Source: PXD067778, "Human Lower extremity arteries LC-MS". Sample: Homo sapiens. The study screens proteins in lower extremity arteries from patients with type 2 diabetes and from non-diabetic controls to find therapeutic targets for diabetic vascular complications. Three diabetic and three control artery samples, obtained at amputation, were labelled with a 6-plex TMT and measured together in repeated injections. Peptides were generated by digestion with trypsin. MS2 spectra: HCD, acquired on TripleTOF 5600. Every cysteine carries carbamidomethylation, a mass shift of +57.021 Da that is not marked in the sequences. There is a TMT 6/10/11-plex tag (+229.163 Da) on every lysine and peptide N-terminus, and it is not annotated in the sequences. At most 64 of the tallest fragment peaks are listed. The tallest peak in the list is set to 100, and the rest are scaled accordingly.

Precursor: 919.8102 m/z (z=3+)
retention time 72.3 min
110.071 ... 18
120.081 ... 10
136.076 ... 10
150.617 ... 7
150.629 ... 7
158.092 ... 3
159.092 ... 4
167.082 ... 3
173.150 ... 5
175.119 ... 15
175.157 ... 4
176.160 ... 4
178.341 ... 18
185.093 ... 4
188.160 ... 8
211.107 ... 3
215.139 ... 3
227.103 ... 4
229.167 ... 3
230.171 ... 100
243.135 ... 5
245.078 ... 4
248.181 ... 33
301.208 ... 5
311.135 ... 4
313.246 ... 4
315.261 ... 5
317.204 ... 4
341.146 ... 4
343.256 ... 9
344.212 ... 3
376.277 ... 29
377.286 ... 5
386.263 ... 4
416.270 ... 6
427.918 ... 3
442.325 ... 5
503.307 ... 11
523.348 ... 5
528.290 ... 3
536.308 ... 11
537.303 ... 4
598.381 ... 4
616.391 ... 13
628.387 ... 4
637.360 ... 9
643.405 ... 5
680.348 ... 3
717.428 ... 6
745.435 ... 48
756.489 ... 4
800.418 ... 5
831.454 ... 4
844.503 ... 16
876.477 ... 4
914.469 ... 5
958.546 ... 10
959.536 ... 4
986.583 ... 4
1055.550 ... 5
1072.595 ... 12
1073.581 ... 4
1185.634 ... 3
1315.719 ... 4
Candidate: SVSLEVNNLELEDTANYTCK [very strong]
Mods: only the fixed ones; Formula: C112[13C]8H195N27[15N]2O42S; Calculated monoisotopic mass: 2756.3944 Da; Intensity explained: 52%; Backbone bonds with an ion: 13 of 19; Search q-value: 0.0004; Order not shown by the fragments: L9-A15
Assignments: 230.171 [intact tag] | 745.435 [b5] | 376.277 [y1] | 844.503 [b6] | 616.391 [b4] | 1072.595 [b8] | 536.308 [y2] | 503.307 [b3] | 136.076 [imm. Y] | 958.546 [b7] | 637.360 [y3] | 416.270 [b2] | 914.469 [y5] | 800.418 [y4] | 1055.550 [b8-NH3] | 598.381 [b4-H2O] | 317.204 [b1]